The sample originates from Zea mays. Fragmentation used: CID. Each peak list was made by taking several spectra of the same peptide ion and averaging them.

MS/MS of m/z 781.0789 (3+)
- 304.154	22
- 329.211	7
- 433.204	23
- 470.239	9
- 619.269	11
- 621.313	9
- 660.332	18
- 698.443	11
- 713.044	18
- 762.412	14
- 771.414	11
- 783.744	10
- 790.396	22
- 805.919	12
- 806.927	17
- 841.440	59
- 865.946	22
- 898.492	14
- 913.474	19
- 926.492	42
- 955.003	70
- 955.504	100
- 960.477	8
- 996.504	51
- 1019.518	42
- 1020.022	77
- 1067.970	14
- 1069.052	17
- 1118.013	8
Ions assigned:
698.443  y6
762.412  y14++
805.919  y15++ +S
841.440  y16++ +A
926.492  y18++ +GI
955.003  y19++ +G
1019.518  y20++ +E
1069.052  y21++ +V
713.044  y21+++
304.154  b3 +GFV
433.204  b4 +E
660.332  b7 +GGI
913.474  b10-H2O
955.504  y19++ 13C
1020.022  y20++ 13C
Peptide call: GFVEGGIASIVAGC(cam)STHPLDLIK (fairly high)
Mods: carbamidomethylation on C14
Bonds covered: 8 of 22
Residues whose order the peaks leave open: G1-F2, G6-I7, I10-H17, P18-K23